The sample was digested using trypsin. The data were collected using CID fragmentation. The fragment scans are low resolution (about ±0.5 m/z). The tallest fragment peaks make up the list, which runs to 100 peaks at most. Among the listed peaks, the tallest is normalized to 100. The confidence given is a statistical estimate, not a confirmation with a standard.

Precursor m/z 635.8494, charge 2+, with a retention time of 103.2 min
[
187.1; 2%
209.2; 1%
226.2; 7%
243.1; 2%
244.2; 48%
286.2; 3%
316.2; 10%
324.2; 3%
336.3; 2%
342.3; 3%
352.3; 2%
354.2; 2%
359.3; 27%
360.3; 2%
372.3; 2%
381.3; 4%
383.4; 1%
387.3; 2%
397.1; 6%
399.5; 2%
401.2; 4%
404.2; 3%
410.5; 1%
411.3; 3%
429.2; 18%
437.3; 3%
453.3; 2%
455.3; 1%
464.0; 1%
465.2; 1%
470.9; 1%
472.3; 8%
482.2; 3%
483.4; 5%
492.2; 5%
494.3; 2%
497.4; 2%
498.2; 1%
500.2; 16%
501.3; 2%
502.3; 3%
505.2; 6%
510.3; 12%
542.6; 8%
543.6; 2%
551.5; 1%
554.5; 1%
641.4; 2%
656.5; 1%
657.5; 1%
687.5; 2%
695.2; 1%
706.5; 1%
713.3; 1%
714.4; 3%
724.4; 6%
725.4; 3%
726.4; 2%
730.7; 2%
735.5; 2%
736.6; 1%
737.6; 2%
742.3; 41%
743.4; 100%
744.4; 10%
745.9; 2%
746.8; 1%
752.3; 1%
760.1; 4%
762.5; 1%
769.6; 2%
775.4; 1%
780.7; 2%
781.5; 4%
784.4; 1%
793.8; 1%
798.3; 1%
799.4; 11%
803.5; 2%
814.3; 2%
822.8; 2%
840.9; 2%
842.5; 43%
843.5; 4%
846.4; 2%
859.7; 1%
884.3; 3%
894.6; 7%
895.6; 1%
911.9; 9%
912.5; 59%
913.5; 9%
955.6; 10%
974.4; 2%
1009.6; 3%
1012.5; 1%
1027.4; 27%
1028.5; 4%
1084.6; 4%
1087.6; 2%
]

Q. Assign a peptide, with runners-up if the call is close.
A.
1. GEELVITGIDPK: 99%

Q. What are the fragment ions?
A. 244.2 y2, 359.3 y3, 472.3 y4, 743.4 y7, 372.3 y7++, 842.5 y8, 955.6 y9, 1084.6 y10, 542.6 y10++, 187.1 b2, 316.2 b3, 429.2 b4, 641.4 b6, 742.3 b7, 799.4 b8, 912.5 b9, 1027.4 b10, 226.2 y2-H2O, 411.3 b4-H2O, 510.3 b5-H2O, 724.4 b7-H2O, 781.5 b8-H2O, 894.6 b9-H2O, 1009.6 b10-H2O, 401.2 a4, 500.2 a5, 714.4 a7, 360.3 y3 iso1, 744.4 y7 iso1, 843.5 y8 iso1, 895.6 b9-H2O iso1, 913.5 b9 iso1, 1028.5 b10 iso1

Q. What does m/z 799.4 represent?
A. m/z 799.4 is assigned as b8, that is, the first 8 residues (GEELVITG), charge 1+.